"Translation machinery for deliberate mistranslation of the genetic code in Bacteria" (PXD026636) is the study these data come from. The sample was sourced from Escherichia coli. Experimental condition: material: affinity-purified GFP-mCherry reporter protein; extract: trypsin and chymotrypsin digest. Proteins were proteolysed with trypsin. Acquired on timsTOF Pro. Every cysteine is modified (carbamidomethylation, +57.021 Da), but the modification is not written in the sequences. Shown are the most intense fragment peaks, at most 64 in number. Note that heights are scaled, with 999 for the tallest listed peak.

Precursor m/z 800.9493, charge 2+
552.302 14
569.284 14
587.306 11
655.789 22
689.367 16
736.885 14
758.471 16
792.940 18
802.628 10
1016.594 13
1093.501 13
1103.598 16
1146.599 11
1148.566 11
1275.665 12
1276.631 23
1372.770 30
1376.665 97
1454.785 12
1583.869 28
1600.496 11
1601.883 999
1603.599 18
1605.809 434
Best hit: IDLLDKVEAEEKAK (0.60)
Fragment assignments:
y10 1146.60
y12 1372.77
b13 1454.79
y5-NH3 587.31
b5-H2O 552.30